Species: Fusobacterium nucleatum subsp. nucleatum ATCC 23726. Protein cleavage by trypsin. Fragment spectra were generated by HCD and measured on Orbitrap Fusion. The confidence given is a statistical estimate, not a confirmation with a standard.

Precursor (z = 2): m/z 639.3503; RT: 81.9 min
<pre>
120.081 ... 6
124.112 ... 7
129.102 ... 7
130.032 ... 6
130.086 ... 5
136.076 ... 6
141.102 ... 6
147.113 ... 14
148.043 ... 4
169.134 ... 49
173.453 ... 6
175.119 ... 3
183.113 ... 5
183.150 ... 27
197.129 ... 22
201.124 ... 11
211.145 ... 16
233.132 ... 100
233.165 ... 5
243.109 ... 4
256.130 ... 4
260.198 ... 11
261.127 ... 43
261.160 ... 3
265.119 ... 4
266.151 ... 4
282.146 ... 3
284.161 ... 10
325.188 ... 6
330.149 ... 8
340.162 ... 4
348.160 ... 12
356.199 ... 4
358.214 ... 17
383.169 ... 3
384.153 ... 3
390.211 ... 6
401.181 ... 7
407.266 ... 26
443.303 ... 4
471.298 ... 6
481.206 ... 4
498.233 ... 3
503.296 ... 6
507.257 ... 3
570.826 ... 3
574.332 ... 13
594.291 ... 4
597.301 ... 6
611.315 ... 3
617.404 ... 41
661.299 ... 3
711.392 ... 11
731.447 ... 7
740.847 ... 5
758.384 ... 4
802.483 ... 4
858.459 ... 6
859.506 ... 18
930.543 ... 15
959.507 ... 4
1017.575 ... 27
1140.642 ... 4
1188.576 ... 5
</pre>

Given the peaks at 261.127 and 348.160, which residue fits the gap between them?
A residue mass of 87.032, that of serine (S), matches the observed gap of 87.033.

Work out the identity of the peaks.
147.11 (y1 +K), 260.20 (y2 +L), 407.27 (y3 +F), 617.40 (y5 +PI), 731.45 (y6 +N), 802.48 (y7 +A), 859.51 (y8 +G), 930.54 (y9 +A), 1017.58 (y10 +S), 261.13 (b2 +M[+15.9949]L), 348.16 (b3 +S), 661.30 (b7), 129.10 (y1-H2O), 130.09 (y1-NH3), 197.13 (b2-CH4SO), 284.16 (b3-CH4SO), 330.15 (b3-H2O), 597.30 (b7-CH4SO), 233.13 (a2), 183.11 (internal-LS-H2O), 183.15 (internal-PI-CO), 201.12 (internal-LS), 211.15 (internal-PI), 233.17 (internal-IF-CO), 243.11 (internal-GAN), 261.16 (internal-IF), 325.19 (internal-NPI), 340.16 (internal-GANP), 358.21 (internal-PIF), 471.30 (internal-PIFL), 120.08 (Imm-F)

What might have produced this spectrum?
M[+15.9949]LSAGANPIFLK [very high]

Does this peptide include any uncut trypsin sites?
None present.

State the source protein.
Chaperonin GroEL (groEL, Q8R5X7), residues 105 to 116.